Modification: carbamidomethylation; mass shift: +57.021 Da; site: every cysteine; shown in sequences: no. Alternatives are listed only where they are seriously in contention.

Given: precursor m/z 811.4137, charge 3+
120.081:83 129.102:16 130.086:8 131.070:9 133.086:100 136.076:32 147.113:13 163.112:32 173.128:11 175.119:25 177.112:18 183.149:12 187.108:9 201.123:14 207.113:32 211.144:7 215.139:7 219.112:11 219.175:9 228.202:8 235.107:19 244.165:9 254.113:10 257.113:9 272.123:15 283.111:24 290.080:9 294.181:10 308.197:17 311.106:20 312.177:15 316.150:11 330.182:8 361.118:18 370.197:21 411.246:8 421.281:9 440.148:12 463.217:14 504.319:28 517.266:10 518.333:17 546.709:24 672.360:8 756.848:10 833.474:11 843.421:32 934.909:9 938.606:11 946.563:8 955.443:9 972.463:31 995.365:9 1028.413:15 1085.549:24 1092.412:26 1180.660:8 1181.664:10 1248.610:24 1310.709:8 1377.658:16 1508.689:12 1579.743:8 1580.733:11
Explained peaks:
y(1) +K 147.113
y(2) +P 244.165
y(9) 995.365
y(10) +P 1092.412
y(10)^2 546.709
y(14)^2 756.848
y(1)-H2O 129.102
y(1)-NH3 130.086
y(10)-CH4SO 1028.413
b(3)-H2O 272.123
Sequences that fit: {"TSTLPPLPLPPLLPGDDDM[+15.9949]DSPK": "60%", "anything else": "40%"}
Precursor neutral mass: 2431.219 Da
Likely also present: FSLDVCEAMEYLEGNNFVHR, charge 3, m/z 810.70; its peaks: y(1) 175.119, b(2) 235.107, y(2) 312.177, y(3) 411.246, b(4) 463.217, y(5) 672.360, y(7) 843.421, y(8) 972.463, y(9) 1085.549, y(10) 1248.610, y(11) 1377.658, y(12) 1508.689

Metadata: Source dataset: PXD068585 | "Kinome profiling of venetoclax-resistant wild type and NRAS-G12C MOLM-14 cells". Species sampled: Homo sapiens. Conditions of this sample: strain: MOLM-14; material: cells; genotype: NRAS G12C; extract: multiplexed kinase inhibitor bead enrichment. enzyme=trypsin. Spectra were recorded on Q Exactive HF using HCD fragmentation.